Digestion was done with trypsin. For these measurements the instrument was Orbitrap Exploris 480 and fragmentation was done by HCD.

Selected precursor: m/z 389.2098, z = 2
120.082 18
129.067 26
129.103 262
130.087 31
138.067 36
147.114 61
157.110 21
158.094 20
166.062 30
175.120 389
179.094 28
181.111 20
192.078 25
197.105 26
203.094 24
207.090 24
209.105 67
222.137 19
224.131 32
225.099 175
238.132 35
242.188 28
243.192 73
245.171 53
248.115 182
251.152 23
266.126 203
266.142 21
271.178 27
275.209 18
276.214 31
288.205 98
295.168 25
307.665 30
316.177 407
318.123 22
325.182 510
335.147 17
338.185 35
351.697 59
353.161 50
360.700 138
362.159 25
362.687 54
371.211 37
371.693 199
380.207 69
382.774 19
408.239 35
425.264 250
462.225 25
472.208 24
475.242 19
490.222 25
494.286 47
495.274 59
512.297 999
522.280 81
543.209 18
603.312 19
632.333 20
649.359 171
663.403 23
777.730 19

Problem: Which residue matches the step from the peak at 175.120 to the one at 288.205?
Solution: The residue mass of leucine or isoleucine (L/I) is 113.084, which matches the gap of 113.085.

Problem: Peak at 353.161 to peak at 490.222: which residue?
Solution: Difference 137.061, in line with histidine (H) (residue mass 137.059).

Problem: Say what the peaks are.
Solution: 129.067 = b(2), 157.110 = y(1)-H2O, 158.094 = y(1)-NH3, 175.120 = y(1), 181.111 = int(AH-CO), 197.105 = int(HS-CO), 207.090 = int(HS-H2O), 209.105 = int(AH), 225.099 = int(HS), 238.132 = a(3), 248.115 = b(3)-H2O, 251.152 = int(HI), 266.126 = b(3), 271.178 = y(2)-NH3, 288.205 = y(2), 316.177 = y(5)-H2O²⁺, 325.182 = y(5)²⁺, 335.147 = b(4)-H2O, 338.185 = int(SHI), 351.697 = y(6)-H2O²⁺, 353.161 = b(4), 360.700 = y(6)²⁺, 362.159 = int(HSH), 380.207 = precursor-H2O²⁺, 408.239 = y(3)-NH3, 425.264 = y(3), 462.225 = a(5), 472.208 = b(5)-H2O, 475.242 = int(HSHI), 490.222 = b(5), 494.286 = y(4)-H2O, 495.274 = y(4)-NH3, 512.297 = y(4), 632.333 = y(5)-NH3, 649.359 = y(5)

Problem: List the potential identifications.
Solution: GAHSHIR, probability 99%

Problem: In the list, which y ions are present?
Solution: y1, y2, y3, y4, y5 and y6.

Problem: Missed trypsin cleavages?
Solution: No missed sites.

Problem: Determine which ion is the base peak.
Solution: For m/z 512.297, the assignment is y(4): the last 4 residues (SHIR), charge 1+.

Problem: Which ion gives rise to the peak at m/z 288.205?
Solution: The ion y(2) gives the peak at m/z 288.205; it corresponds to the last 2 residues (IR), charge 1+.